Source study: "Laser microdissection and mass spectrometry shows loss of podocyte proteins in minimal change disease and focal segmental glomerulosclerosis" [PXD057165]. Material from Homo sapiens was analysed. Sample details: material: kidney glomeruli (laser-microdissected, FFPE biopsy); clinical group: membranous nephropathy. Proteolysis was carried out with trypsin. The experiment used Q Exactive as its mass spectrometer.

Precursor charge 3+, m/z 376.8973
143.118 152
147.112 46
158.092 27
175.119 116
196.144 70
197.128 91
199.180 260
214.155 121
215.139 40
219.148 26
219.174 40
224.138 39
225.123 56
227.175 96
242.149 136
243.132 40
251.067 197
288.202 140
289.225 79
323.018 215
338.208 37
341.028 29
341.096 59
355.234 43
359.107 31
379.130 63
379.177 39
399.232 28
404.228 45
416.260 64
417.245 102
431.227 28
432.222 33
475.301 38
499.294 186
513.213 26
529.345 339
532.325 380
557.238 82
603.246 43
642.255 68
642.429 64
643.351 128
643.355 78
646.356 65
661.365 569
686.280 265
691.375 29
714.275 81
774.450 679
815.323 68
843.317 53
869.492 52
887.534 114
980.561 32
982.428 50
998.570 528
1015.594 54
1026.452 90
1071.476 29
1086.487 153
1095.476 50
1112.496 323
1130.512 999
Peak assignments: y1 +K = 147.11, y2 +K(me) = 289.23, y3 +W = 475.30, y4 +G = 532.33, y5 +E = 661.37, y6 +L = 774.45, y7 +I = 887.53, y8 +Q = 1015.59, b2 +IQ = 242.15, b3 +I = 355.23, y5-H2O = 643.36, y8-NH3 = 998.57, y8-H2O++ = 499.29, b2-H2O = 224.14, b2-NH3 = 225.12, b3-NH3 = 338.21, a2 = 214.16
Possible identities:
* IQILEGWK(me)K 80%
* IQILEGWKK(me) 10%
Protein: NAD(P)H dehydrogenase [quinone] 1 (NQO1, P15559)
Protein positions: 202-210
Taxon: Homo sapiens
Neutral mass: 1127.670 Da